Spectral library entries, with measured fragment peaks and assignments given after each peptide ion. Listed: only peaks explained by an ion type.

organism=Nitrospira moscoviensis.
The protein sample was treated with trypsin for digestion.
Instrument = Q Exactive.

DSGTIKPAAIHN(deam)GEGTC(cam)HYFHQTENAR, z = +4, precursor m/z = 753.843
240.133 -> I=34 = internal-PAA;
242.076 -> I=20 = b3-H2O;
242.185 -> I=14 = internal-IK;
253.092 -> I=29 = internal-HN(deam);
315.128 -> I=13 = internal-ENA;
343.123 -> I=65 = b4-H2O;
353.216 -> I=25 = internal-PAAI;
360.197 -> I=21 = y3;
361.134 -> I=52 = b4;
368.227 -> I=19 = internal-KPAA;
428.208 -> I=39 = y7++;
456.208 -> I=30 = b5-H2O;
546.296 -> I=13 = b11++;
583.271 -> I=14 = y9++;
590.286 -> I=49 = y5;
603.807 -> I=18 = b12++;
605.301 -> I=14 = internal-PAAIHN(deam);
651.801 -> I=14 = y10++;
686.951 -> I=29 = y17+++;
687.285 -> I=40 = y17+++ isotope;
718.344 -> I=70 = y6;
804.354 -> I=33 = y21+++;
810.851 -> I=23 = y13++;
841.438 -> I=22 = b9;
847.052 -> I=17 = y22+++;
847.381 -> I=29 = b17-NH3++;
855.402 -> I=89 = y7;
895.370 -> I=15 = y15-NH3++;
903.880 -> I=100 = y15++;
952.380 -> I=21 = y16-H2O++;
952.885 -> I=28 = y16-NH3++;
954.523 -> I=40 = b10;
961.392 -> I=91 = y16++;
1002.469 -> I=82 = y8;
1029.922 -> I=29 = y17++;
1165.532 -> I=40 = y9
Certainty: 99%

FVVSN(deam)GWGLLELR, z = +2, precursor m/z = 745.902
120.080 -> I=84 = imm F;
159.091 -> I=15 = imm W;
175.117 -> I=19 = y1;
187.107 -> I=5 = internal-VS;
199.180 -> I=25 = internal-LL-CO;
219.148 -> I=100 = a2;
227.174 -> I=12 = internal-LL;
247.142 -> I=69 = b2;
288.201 -> I=18 = y2;
530.325 -> I=10 = y4;
700.432 -> I=25 = y6;
943.527 -> I=27 = y8;
1058.549 -> I=21 = y9;
1145.596 -> I=37 = y10;
1244.654 -> I=20 = y11
Certainty: 99%